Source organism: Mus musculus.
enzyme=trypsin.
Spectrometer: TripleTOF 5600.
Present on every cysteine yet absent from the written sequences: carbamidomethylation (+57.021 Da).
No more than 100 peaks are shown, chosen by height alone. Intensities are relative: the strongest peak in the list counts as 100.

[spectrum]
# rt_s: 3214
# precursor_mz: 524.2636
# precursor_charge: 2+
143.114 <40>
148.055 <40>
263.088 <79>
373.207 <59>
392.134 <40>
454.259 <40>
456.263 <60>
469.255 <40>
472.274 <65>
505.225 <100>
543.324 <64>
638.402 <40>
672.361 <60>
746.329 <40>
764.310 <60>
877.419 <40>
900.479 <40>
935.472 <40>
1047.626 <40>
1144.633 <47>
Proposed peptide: GILTSALEDE, high
Elemental formula: C44H74N10O19 | Mass error: -0.5 ppm | Backbone bonds with an ion: 6 of 9 | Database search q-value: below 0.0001 | Measured neutral mass: 1046.513 Da | Residues whose order the peaks leave open: G1-I2, L3-S5
Peak annotations: 263.088 = y2; 392.134 = y3; 454.259 = b5-18; 472.274 = b5; 505.225 = y4; 543.324 = b6; 638.402 = b7-18; 746.329 = y7-18; 877.419 = y8; 900.479 = b9